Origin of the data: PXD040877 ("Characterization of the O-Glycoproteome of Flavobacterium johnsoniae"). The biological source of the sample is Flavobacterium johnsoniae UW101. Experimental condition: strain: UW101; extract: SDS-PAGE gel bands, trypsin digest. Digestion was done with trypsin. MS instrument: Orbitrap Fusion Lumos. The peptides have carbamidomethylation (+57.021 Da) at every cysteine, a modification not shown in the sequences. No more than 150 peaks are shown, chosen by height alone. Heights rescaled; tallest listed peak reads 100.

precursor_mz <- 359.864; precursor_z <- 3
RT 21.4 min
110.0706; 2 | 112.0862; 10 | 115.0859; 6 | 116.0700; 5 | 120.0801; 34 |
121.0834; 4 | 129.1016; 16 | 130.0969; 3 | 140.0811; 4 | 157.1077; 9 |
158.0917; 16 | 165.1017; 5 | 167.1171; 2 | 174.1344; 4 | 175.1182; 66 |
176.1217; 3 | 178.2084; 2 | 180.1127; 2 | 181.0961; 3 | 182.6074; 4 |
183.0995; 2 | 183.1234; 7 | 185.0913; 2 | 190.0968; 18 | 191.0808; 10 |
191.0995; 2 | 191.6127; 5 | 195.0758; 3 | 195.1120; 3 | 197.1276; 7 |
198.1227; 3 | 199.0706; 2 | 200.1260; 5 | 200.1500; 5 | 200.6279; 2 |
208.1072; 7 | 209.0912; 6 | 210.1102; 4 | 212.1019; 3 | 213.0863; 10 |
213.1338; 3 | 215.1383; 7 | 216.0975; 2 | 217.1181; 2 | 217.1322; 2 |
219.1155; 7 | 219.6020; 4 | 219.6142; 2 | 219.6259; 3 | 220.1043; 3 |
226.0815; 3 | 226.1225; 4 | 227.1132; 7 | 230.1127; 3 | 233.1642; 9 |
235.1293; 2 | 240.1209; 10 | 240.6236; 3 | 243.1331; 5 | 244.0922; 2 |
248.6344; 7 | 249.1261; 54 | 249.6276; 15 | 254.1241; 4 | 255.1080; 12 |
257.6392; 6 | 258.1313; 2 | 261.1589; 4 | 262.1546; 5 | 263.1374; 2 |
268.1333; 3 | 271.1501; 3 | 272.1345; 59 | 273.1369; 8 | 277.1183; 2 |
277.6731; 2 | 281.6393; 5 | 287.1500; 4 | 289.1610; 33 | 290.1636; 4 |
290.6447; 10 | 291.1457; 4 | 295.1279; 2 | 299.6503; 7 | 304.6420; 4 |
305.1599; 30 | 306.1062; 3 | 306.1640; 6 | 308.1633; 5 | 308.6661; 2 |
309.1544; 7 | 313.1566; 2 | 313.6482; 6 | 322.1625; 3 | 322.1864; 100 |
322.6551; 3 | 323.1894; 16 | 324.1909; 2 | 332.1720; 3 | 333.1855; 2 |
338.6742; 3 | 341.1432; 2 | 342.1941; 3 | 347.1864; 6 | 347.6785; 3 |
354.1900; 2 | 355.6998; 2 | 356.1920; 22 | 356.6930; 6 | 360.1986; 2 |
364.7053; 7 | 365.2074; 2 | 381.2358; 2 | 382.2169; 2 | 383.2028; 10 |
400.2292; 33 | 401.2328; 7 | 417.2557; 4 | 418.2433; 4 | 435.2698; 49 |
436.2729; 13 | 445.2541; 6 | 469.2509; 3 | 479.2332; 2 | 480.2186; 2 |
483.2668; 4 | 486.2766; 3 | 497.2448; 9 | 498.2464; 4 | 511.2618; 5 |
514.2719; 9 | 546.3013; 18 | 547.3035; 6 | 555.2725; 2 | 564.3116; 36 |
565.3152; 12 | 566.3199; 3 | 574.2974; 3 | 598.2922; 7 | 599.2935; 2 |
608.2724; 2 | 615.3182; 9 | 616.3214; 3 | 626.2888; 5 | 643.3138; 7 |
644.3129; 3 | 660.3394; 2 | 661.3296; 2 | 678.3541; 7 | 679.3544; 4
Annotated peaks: y1 (175.1182), y2 (322.1864), y3 (435.2698), y4 (564.3116), y5 (678.3541), b2 (272.1345), b3 (400.2292), b4 (514.2719), b4++ (257.6392), b5 (643.3138), b5++ (322.1625), y1-H2O (157.1077), y1-NH3 (158.0917), y2-NH3 (305.1599), y3-NH3 (418.2433), y4-H2O (546.3013), y5-H2O (660.3394), y5-NH3 (661.3296), b2-H2O (254.1241), b2-NH3 (255.1080), b3-H2O (382.2169), b3-NH3 (383.2028), b3-H2O++ (191.6127), b4-NH3 (497.2448), b4-H2O++ (248.6344), b4-NH3++ (249.1261), b5-NH3 (626.2888), b5-H2O++ (313.1566), b5-NH3++ (313.6482), a4 (486.2766), a5 (615.3182), p-NH3+++ (354.1900), internal-EL-CO (215.1383), internal-NE-CO (216.0975), internal-NE-H2O (226.0815), internal-LF-CO (233.1642), internal-EL (243.1331), internal-NE (244.0922), internal-LF (261.1589), Imm-R-NH3 (112.0862), Imm-F (120.0801), Imm-F M+1 (121.0834), y1 M+1 (176.1217), b4-NH3++ M+1 (249.6276), b2 M+1 (273.1369), y2-NH3 M+1 (306.1640), y2 M+1 (323.1894), y2 M+2 (324.1909), b3 M+1 (401.2328), y3 M+1 (436.2729), b4-NH3 M+1 (498.2464), y4-H2O M+1 (547.3035), y4 M+1 (565.3152), y4 M+2 (566.3199), a5 M+1 (616.3214), b5 M+1 (644.3129), y5 M+1 (679.3544)
Peptide matches:
1) RDKNELFR (confident)
Calculated mass: 1076.5727 Da | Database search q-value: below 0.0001 | From protein: SusC-like TonB-dependent receptor (Fjoh_1560, A5FJN2) | Neutral mass: 1076.570 Da | Residues the ladder does not order: R1-D2